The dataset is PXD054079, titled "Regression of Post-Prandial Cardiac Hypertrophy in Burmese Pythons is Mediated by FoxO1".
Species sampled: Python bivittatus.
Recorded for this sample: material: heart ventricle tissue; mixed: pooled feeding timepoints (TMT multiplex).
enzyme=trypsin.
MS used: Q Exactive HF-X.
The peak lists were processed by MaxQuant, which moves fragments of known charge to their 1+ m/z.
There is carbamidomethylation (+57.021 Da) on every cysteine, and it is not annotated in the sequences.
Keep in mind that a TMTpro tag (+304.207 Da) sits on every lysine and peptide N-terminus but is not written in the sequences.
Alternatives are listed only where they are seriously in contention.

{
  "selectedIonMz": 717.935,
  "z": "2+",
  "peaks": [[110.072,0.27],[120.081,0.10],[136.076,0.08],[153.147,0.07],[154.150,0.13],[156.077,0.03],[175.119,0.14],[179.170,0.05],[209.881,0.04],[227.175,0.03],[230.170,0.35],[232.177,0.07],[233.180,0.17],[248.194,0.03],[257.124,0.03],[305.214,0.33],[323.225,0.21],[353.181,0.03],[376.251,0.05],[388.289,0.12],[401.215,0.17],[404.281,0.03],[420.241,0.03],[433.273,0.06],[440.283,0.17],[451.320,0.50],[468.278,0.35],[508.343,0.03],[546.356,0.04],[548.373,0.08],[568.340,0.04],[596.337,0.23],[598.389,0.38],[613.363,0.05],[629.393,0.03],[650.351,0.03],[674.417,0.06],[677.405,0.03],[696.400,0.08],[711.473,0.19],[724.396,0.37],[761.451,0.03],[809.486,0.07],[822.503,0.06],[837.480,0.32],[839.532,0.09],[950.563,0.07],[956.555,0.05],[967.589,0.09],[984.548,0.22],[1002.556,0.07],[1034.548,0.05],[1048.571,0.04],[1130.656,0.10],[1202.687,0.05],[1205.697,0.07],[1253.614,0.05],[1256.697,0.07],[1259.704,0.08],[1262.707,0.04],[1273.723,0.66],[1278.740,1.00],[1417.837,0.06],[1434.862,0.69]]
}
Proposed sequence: AGLQYFK
Reliability: 99%
Mods: only the fixed ones
Chemical formula: C56[13C]14H109N11[15N]4O16
Monoisotopic mass: 1433.8528 Da
Intensity explained: 32%
Cleavages seen: 6 of 6
Measured neutral mass: 1433.855 Da
Fragment assignments: 1434.86 [p]; 451.32 [y1]; 598.39 [y2]; 305.21 [whole tag]; 837.48 [b5]; 984.55 [b6]; 120.08 [immonium F]; 136.08 [immonium Y]; 809.49 [a5]; 674.42 [b4]; 433.27 [b2]; 956.56 [a6]; 376.25 [b1]; 546.36 [b3]; 761.45 [y3]